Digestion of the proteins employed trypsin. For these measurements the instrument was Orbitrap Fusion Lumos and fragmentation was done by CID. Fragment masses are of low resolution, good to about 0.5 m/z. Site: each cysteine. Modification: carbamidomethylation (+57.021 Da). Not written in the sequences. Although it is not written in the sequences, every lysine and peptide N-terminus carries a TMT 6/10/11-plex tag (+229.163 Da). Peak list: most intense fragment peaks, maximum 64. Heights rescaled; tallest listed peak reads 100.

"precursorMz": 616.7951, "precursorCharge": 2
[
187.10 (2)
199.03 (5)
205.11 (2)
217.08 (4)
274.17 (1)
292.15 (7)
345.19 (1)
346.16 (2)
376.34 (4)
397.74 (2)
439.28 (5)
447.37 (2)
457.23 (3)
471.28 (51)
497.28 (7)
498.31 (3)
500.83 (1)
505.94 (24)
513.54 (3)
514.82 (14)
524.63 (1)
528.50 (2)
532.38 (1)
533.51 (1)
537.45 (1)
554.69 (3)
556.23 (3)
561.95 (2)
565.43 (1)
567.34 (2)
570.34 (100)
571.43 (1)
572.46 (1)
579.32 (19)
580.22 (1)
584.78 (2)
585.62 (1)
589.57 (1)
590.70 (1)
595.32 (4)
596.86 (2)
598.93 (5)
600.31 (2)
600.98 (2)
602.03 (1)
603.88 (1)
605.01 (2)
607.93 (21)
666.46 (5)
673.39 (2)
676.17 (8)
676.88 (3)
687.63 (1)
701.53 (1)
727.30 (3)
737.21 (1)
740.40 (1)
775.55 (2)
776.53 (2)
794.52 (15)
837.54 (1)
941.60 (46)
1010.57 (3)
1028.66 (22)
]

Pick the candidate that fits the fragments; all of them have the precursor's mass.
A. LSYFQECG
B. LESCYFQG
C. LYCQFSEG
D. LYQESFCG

It's C: LYCQFSEG.

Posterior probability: 0.99
Fragment ions:
- y2, 205.11
- y3, 292.15
- y4, 439.28
- y5, 567.34
- p-H2O(2+), 607.93
- b3, 666.46
- y6, 727.30
- b4, 794.52
- b5, 941.60
- b6-H2O, 1010.57
- b6, 1028.66